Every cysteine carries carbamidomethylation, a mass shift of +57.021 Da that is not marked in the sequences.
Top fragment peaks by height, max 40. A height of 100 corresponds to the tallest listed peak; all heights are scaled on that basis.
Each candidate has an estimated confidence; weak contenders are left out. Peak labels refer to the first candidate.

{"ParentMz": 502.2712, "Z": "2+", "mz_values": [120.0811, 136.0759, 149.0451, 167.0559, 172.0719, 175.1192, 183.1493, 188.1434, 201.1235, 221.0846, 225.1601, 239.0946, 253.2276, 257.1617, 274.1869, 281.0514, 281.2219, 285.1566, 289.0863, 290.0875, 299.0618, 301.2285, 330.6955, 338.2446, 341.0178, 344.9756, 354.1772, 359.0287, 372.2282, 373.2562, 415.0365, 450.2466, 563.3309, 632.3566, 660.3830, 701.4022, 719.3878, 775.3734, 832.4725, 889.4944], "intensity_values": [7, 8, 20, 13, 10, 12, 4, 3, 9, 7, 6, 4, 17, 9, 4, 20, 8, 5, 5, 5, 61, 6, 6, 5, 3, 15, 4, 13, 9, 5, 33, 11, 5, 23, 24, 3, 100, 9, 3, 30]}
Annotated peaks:
  175.1192 y1
  274.1869 y2
  373.2562 y3
  632.3566 y5
  719.3878 y6
  832.4725 y7
  889.4944 y8
  172.0719 b2
  285.1566 b3
  354.1772 b4-H2O
  257.1617 a3
Likeliest peptide: (carb)-AGLSMQVVR
Conf.: 0.85
Other contenders: none found
Theoretical neutral mass: 1002.5280 Da; Bond coverage: 7 of 8

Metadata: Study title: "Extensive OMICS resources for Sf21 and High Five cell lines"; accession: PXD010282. The study covers Spodoptera frugiperda and Trichoplusia ni. Proteolytic enzyme: trypsin. The peak lists were processed by MaxQuant, which moves fragments of known charge to their 1+ m/z.